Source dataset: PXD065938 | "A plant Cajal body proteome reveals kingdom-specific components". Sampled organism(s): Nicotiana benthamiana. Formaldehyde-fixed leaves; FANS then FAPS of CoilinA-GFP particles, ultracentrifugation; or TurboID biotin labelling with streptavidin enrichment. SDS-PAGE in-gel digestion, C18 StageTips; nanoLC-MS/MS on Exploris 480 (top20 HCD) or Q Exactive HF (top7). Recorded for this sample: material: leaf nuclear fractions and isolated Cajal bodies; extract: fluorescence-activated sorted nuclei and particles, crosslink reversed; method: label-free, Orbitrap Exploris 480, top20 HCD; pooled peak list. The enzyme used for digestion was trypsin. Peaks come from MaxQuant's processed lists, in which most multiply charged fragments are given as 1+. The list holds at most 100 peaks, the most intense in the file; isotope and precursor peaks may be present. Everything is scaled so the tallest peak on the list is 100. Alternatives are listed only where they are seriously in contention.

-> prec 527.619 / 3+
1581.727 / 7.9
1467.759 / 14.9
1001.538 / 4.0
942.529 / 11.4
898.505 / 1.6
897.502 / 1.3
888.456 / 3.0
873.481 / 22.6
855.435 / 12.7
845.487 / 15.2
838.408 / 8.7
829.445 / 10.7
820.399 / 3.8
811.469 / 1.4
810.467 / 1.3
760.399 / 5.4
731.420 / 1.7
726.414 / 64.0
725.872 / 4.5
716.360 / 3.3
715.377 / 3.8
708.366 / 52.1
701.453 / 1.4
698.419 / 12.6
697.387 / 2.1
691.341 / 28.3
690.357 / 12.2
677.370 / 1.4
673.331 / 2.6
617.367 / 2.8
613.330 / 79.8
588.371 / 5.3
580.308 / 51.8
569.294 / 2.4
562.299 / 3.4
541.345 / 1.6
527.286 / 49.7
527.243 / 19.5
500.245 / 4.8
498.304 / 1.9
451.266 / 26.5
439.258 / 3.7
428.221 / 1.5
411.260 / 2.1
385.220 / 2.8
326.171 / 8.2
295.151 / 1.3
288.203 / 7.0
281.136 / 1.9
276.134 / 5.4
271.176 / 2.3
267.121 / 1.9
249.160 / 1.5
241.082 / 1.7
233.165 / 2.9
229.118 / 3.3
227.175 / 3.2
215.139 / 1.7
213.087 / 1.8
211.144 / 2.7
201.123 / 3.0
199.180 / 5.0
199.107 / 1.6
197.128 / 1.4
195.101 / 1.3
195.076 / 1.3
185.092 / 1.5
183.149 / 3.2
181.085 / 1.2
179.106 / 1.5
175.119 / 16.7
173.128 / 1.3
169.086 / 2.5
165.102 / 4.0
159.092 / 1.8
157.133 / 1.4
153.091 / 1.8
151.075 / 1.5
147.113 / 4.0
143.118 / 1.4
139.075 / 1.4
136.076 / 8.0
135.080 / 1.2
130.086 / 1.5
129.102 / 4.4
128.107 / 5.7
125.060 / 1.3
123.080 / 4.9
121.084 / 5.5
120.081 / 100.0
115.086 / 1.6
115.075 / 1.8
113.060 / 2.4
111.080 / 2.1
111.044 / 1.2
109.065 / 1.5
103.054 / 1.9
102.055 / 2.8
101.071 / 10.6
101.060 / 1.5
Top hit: IDRLDIFQEYIR - confident
Monoisotopic mass: 1579.8358 Da; Bonds covered: 11 of 11; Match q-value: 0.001; Order not fixed by the main ion series: none
Assigned peaks: 175.119 (y(1)), 288.203 (y(2)), 451.266 (y(3)), 580.308 (y(4)), 708.366 (y(5)), 855.435 (y(6)), 428.221 (y(6)(2+)), 1467.759 (y(11)), 229.118 (b(2)), 385.220 (b(3)), 498.304 (b(4)), 613.330 (b(5)), 726.414 (b(6)), 873.481 (b(7)), 1001.538 (b(8)), 271.176 (y(2)-NH3), 562.299 (y(4)-H2O), 690.357 (y(5)-H2O), 691.341 (y(5)-NH3), 838.408 (y(6)-NH3), 725.872 (y(11)-NH3(2+)), 201.123 (a(2)), 698.419 (a(6)), 845.487 (a(7)), 276.134 (int. FQ), 500.245 (int. DRLD), 101.071 (imm. Q), 102.055 (imm. E), 120.081 (imm. F), 136.076 (imm. Y), 121.084 (imm. F M+1)